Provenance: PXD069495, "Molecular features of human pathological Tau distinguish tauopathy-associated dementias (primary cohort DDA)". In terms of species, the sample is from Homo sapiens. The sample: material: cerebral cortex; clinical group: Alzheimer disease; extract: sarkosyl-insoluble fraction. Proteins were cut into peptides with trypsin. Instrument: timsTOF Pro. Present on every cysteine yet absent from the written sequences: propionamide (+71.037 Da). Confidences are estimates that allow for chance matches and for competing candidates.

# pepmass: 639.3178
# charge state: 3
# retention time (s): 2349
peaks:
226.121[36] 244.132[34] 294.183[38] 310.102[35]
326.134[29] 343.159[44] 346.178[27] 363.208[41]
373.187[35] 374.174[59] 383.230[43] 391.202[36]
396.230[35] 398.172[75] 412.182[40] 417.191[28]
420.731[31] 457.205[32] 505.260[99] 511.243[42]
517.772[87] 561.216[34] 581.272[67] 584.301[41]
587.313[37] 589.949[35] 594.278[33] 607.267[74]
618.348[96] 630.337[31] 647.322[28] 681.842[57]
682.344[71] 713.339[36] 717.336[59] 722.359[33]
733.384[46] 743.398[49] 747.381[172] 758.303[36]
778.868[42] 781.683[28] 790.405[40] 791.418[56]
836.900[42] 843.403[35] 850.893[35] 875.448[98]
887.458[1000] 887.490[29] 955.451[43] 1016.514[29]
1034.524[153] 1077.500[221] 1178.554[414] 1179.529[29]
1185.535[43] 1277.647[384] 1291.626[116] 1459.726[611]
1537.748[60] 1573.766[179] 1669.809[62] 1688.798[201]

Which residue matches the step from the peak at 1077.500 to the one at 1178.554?
The interval measures 101.054 and matches threonine (T), residue mass 101.048.

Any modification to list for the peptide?
Nope.

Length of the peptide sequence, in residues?
Residue count: 18.

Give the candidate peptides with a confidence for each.
GGIDNPAITSDQELDDKK
Estimated confidence: confident, 99%

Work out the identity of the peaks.
505.260 -> y4, 618.348 -> y5, 747.381 -> y6, 875.448 -> y7, 1077.500 -> y9, 1178.554 -> y10, 1291.626 -> y11, 681.842 -> y12²⁺, 1459.726 -> y13, 1573.766 -> y14, 1688.798 -> y15, 343.159 -> b4, 457.205 -> b5, 244.132 -> y4-H2O²⁺, 581.272 -> y10-NH3²⁺, 778.868 -> y14-NH3²⁺, 383.230 -> int. PAIT, 682.344 -> y12²⁺ isotope

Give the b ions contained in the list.
b4 and b5.

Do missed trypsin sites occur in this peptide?
The number of missed sites is 1: after K17.